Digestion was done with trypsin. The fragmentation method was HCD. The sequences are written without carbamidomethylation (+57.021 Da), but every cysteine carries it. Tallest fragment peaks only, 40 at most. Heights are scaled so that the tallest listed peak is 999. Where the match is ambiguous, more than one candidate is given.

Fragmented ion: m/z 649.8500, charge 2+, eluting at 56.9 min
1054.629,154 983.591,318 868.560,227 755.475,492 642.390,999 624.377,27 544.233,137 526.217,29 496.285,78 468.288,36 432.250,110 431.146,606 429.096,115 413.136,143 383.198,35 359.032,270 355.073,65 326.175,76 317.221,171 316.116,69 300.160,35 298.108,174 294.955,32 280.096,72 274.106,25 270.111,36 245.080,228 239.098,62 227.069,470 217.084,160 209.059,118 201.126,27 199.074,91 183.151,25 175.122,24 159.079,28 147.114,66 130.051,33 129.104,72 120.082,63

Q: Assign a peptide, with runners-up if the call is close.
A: {"[Acetyl]-DSADLLPLDGLK": 0.99}

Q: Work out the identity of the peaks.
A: 147.114: y1 | 317.221: y3 | 432.250: y4 | 642.390: y6 | 755.475: y7 | 868.560: y8 | 983.591: y9 | 1054.629: y10 | 245.080: b2 | 316.116: b3 | 431.146: b4 | 544.233: b5 | 129.104: y1-H2O | 624.377: y6-H2O | 227.069: b2-H2O | 298.108: b3-H2O | 413.136: b4-H2O | 526.217: b5-H2O | 130.051: a1 | 217.084: a2 | 159.079: int(SA) | 274.106: int(SAD) | 300.160: int(ADL) | 326.175: int(PLD) | 383.198: int(PLDG) | 496.285: int(PLDGL)

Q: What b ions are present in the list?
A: b2, b3, b4 and b5.

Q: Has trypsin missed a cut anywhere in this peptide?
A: Count: 0.